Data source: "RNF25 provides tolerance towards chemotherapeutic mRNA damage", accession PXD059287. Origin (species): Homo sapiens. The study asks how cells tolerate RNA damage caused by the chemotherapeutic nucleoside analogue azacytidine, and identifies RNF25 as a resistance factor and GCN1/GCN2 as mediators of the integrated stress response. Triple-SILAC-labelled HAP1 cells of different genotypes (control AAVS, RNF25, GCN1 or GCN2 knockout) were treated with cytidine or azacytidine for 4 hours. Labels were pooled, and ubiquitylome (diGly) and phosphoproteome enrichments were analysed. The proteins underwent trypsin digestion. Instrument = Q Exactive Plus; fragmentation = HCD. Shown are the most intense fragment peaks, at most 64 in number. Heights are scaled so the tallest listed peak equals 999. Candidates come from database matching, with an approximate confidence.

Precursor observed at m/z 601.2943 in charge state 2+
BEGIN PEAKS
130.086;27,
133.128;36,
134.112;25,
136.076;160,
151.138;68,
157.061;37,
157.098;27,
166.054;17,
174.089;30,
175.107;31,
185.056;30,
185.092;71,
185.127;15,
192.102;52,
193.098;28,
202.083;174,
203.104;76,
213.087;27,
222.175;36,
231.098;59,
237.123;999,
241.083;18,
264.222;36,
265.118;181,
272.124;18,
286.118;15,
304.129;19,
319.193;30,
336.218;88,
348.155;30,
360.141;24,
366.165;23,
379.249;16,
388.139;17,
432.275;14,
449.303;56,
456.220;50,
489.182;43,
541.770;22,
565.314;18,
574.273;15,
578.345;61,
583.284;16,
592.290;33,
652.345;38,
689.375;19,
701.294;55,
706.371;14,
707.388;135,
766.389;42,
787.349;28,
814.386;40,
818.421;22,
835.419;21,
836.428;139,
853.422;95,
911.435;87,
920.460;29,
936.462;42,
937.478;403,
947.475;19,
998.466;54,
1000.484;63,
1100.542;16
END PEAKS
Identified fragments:
- y1-H2O, 133.128
- y1-NH3, 134.112
- imm(Y), 136.076
- y1, 151.138
- internal-TE-CO, 203.104
- internal-TE-H2O, 213.087
- y2, 222.175
- internal-TE, 231.098
- a2, 237.123
- b2, 265.118
- y3-NH3, 319.193
- y3, 336.218
- b3-H2O, 348.155
- internal-TEE, 360.141
- b3, 366.165
- y4-NH3, 432.275
- y4, 449.303
- internal-TEEE, 489.182
- y9-H2O^2+, 541.770
- y5, 578.345
- precursor-H2O^2+, 592.290
- y6-H2O, 689.375
- y6, 707.388
- y7-H2O, 818.421
- y7, 836.428
- y8-NH3, 920.460
- y8, 937.478
- y9, 1100.542
Call: TYTEEELNAK(+4)
Chance of being right: 90%
Not ruled out: none close
Modified residues: a SILAC label on K10
Theoretical neutral mass: 1200.5812 Da
Intensity explained: 67%
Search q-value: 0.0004
Observed mass: 1200.574 Da
Residues whose order the peaks leave open: none